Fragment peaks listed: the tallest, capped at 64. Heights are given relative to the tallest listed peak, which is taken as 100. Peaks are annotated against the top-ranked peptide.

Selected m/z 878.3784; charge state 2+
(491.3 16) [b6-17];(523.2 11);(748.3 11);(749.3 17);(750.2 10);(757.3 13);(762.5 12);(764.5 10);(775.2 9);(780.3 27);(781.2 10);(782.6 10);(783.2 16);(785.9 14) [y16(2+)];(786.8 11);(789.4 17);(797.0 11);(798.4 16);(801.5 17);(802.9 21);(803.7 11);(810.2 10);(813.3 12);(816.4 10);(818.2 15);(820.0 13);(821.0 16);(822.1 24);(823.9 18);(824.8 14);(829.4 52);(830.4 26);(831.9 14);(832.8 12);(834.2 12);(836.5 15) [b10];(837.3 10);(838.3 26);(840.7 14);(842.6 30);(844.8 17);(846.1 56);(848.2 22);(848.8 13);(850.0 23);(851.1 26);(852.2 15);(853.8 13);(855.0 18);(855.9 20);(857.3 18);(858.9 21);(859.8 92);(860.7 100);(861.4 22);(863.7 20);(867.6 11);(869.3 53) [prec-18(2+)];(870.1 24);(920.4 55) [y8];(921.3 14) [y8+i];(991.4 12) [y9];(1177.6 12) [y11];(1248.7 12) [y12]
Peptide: QGGPPAADAAGPDDM[Dioxidation]EPK
Confidence: 0.35

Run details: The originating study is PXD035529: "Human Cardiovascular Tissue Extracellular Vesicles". The study characterises the proteome of tissue-entrapped extracellular vesicles from human cardiovascular tissues to understand their role in vascular and valvular calcification. Vesicles were isolated from carotid arteries (endarterectomy tissue) and aortic valves, both normal and diseased, by enzymatic digestion, serial ultracentrifugation and density-gradient separation. The digest was prepared with trypsin. Setup: Orbitrap Fusion Lumos, CID. MS2 resolution: low (0.5 m/z tolerance).